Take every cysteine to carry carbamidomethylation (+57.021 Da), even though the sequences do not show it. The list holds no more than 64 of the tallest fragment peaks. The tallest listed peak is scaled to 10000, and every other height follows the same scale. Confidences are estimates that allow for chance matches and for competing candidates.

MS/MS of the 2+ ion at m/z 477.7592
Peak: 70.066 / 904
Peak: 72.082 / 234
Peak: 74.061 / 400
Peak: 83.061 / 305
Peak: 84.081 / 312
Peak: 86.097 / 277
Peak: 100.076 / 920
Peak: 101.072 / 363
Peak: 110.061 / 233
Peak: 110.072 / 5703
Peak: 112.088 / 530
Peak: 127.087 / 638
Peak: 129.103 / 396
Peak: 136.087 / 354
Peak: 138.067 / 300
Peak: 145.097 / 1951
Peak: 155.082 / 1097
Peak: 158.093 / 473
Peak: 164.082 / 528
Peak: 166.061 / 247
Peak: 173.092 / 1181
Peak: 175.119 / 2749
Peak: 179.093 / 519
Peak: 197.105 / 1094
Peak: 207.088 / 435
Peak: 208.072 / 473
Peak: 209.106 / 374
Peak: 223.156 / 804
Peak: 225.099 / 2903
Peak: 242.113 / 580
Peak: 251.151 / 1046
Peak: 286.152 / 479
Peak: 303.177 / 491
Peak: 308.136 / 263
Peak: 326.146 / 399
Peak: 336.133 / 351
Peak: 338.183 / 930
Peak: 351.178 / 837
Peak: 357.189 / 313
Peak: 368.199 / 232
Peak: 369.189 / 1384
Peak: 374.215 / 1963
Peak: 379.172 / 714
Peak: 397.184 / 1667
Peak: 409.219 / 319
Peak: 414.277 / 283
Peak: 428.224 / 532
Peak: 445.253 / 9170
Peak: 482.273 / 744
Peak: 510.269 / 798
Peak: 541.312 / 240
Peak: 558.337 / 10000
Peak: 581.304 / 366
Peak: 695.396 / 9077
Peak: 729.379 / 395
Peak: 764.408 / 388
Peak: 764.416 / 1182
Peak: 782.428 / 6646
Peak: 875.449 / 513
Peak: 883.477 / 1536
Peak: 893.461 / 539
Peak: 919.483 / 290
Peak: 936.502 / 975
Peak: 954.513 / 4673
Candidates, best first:
  ATSHLAAQR: 99%
PTMs: none; Chemical formula: C39H67N15O13; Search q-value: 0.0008; Protein match: Decarbamoylnovobiocin carbamoyltransferase (novN, A0ABY3YVV6); Taxon: Streptomyces rimosus; Peptide ends: one end was not made by the enzyme
Labelled peaks: y1 +R at 175.119, y2 +Q at 303.177, y3 +A at 374.215, y4 +A at 445.253, y5 +L at 558.337, y6 +H at 695.396, y7 +S at 782.428, y8 +T at 883.477, b2 +AT at 173.092, b4 +SH at 397.184, b5 +L at 510.269, b6 +A at 581.304, y1-NH3 at 158.093, y2-NH3 at 286.152, y3-NH3 at 357.189, y4-NH3 at 428.224, y5-NH3 at 541.312, y7-H2O at 764.416, b2-H2O at 155.082, b3-H2O at 242.113, b4-H2O at 379.172, a2 at 145.097, a4 at 369.189, a5 at 482.273, prec at 954.513, internal SH-CO at 197.105, internal SH-H2O at 207.088, internal HL-CO at 223.156, internal SH at 225.099, internal HL at 251.151, internal TSH-H2O at 308.136, internal TSH at 326.146, internal SHL at 338.183, internal SHLA at 409.219, T immonium at 74.061, L/I immonium at 86.097, Q immonium at 101.072, H immonium at 110.072, R-NH3 immonium at 112.088

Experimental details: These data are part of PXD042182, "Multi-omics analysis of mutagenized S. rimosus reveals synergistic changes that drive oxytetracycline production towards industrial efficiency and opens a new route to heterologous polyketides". Sample origin: Streptomyces rimosus subsp. rimosus. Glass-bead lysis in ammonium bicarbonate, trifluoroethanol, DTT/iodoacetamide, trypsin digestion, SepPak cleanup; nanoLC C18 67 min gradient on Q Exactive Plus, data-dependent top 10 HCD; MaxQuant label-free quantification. Conditions of this sample: material: cells. The digesting enzyme was trypsin. Multiply charged fragments may be listed at their singly charged m/z, since the data were charge-deconvoluted.